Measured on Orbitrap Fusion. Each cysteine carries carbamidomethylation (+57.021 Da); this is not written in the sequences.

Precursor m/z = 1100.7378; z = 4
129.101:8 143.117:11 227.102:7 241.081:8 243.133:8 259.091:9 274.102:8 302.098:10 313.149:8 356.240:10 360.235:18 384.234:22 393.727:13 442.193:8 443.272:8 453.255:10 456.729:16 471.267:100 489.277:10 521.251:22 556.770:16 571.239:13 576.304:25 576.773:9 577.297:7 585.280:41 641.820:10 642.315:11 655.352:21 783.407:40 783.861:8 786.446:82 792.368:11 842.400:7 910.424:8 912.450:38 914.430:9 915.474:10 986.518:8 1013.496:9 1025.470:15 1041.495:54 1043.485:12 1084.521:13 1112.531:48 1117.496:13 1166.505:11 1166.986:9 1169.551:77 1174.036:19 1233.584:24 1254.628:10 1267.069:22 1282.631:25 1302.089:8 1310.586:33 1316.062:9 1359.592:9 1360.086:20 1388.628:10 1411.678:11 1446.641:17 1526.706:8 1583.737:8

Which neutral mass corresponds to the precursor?
The calculation (m/z − 1.00728) × 4 returns 4398.922 Da.

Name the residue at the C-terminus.
The residue is lysine (K).

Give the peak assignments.
360.235 y(3), 489.277 y(4), 576.304 y(5), 786.446 y(7), 393.727 y(7)++, 986.518 y(9), 1233.584 y(11), 910.424 y(16)++, 1025.470 y(18)++, 1316.062 y(23)++, 384.234 b(3), 471.267 b(4), 655.352 b(6), 783.407 b(7), 912.450 b(8), 456.729 b(8)++, 1041.495 b(9), 521.251 b(9)++, 1112.531 b(10), 556.770 b(10)++, 1169.551 b(11), 585.280 b(11)++, 1282.631 b(12), 641.820 b(12)++, 1411.678 b(13), 1526.706 b(14), 1583.737 b(15), 792.368 b(15)++, 129.101 y(1)-H2O, 1117.496 y(20)-H3PO4++, 1174.036 y(21)-H3PO4++, 1267.069 y(23)-H3PO4++, 1388.628 y(26)-H3PO4++, 453.255 b(4)-H2O, 576.773 b(11)-NH3++, 783.861 b(15)-NH3++, 356.240 a(3), 443.272 a(4), 1013.496 a(9), 1254.628 a(12), 227.102 int EP, 241.081 int EE-H2O, 243.133 int LE, 259.091 int EE, 274.102 int SGE, 302.098 int EDG, 313.149 int PSQ, 442.193 int PSQE, 571.239 int PSQEE, 642.315 b(12)++ isotope

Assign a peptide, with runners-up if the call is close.
  RNLSPSQEEAGLEDGVSGEIS[Phospho]DTELEQTDSCAEPLSEGRK 90%
  RNLSPSQEEAGLEDGVSGEISDT[Phospho]ELEQTDSCAEPLSEGRK 5%
Too few site-determining ions to place the modification firmly.

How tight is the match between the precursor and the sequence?
m/z (calc) = 1100.7393; error = -1.4 ppm.

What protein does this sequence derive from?
Poly(A)-specific ribonuclease PARN (PARN, O95453), residues 567 to 606.